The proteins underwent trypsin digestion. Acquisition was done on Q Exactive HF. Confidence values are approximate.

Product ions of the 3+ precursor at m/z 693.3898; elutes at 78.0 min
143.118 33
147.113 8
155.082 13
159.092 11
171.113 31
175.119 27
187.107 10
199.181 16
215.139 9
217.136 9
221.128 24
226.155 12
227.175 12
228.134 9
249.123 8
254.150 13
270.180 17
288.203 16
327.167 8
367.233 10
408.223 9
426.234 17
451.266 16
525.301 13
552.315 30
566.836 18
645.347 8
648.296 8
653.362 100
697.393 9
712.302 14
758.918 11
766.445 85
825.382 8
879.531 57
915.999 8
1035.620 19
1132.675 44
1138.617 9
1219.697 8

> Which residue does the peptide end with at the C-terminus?
Residue: arginine (R).

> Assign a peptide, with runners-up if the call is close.
AVVSSVATGSSPGVILTTYLR
Probability correct: 0.99

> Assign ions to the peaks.
  143.118 a2
  155.082 PG internal
  171.113 b2
  175.119 y1
  187.107 VS internal
  199.181 IL-CO internal
  215.139 LT internal
  227.175 IL internal
  254.150 PGV internal
  270.180 b3
  288.203 y2
  367.233 PGVI internal
  426.234 b5-H2O
  451.266 y3
  525.301 b6-H2O
  552.315 y4
  566.836 y10^2
  653.362 y5
  697.393 b8-H2O
  766.445 y6
  879.531 y7
  1035.620 y9
  1132.675 y10
  1219.697 y11

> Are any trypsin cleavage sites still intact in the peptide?
Missed sites: 0.